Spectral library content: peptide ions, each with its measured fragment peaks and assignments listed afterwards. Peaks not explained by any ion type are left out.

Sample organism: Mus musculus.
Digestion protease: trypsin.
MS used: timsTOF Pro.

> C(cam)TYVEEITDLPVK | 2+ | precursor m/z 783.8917
x 1043.557 | height 100 | label y9
x 914.524 | height 62 | label y8
x 1142.627 | height 43 | label y10
x 672.383 | height 38 | label y6
x 496.218 | height 30 | label a4
x 343.230 | height 29 | label y3
x 425.144 | height 27 | label b3
x 407.133 | height 22 | label b3-18
x 524.218 | height 21 | label b4
x 459.208 | height 19 | label int EITD
x 456.313 | height 17 | label y4
x 764.292 | height 16 | label b6-18
x 1025.537 | height 15 | label y9-18
x 896.507 | height 14 | label y8-18
x 244.074 | height 10 | label b2-18
Match probability: 0.99

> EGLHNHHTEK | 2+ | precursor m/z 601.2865
x 1201.566 | height 100 | label prec
x 765.358 | height 40 | label y6
x 1037.450 | height 30 | label b9-18
x 651.315 | height 25 | label y5
x 926.420 | height 24 | label b8
x 688.310 | height 24 | label b6
x 670.305 | height 21 | label b6-18
x 825.374 | height 17 | label b7
x 514.259 | height 16 | label y4
x 660.320 | height 15 | label a6
x 437.210 | height 14 | label b4
x 377.200 | height 14 | label y3
x 748.334 | height 13 | label y6-17
x 533.240 | height 13 | label b5-18
x 1072.535 | height 13 | label y9
x 527.757 | height 12 | label y9-18^2
x 902.421 | height 12 | label y7
x 797.374 | height 11 | label a7
x 885.393 | height 10 | label y7-17
x 1055.462 | height 9 | label b9
x 807.365 | height 8 | label b7-18
x 258.143 | height 8 | label y2-18
x 528.234 | height 8 | label b9^2
x 526.224 | height 8 | label int HNHH
x 747.354 | height 7 | label y6-18
x 633.301 | height 6 | label y5-18
x 536.758 | height 6 | label y9^2
x 454.703 | height 6 | label b8-18^2
x 551.253 | height 6 | label b5
x 908.396 | height 6 | label b8-18
x 451.714 | height 5 | label y7^2
x 671.292 | height 5 | label b6-17
Match probability: 0.99